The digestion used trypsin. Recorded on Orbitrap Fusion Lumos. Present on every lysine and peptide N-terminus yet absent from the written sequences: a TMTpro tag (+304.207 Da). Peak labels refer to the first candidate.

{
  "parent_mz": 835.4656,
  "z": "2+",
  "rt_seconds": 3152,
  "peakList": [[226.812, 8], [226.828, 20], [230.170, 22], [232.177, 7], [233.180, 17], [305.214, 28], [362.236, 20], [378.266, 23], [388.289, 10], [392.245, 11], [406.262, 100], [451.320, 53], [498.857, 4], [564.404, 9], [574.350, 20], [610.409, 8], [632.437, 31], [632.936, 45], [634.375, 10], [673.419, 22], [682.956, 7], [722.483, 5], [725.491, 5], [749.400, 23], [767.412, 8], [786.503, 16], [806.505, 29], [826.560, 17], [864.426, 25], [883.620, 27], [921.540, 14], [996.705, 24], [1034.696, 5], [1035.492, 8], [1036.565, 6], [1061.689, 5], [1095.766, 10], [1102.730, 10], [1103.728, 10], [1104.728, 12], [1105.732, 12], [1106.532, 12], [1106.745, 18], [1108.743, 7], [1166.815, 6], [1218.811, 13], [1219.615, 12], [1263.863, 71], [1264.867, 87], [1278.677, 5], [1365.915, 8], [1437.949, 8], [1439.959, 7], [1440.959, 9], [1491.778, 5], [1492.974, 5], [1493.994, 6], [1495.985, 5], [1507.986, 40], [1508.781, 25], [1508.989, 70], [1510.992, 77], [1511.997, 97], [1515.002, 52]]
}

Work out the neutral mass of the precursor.
From (m/z − 1.00728) × 2 we get 1668.917 Da.

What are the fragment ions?
- 451.320: y1
- 806.505: y5
- 305.214: cleaved tag
- 864.426: b5
- 749.400: b4
- 921.540: y6
- 1219.615: b9
- 1106.532: b8
- 392.245: b1
- 634.375: b3
- 564.404: y2
- 1035.492: b7
- 1036.565: y7
- 1278.677: y9

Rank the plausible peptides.
1) SLEDN(deam)GNAIK | 99%

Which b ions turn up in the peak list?
b1, b3, b4, b5, b7, b8 and b9.

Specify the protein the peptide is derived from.
Uncharacterized protein (Bd0401, Q6MQQ9), residues 140 to 149.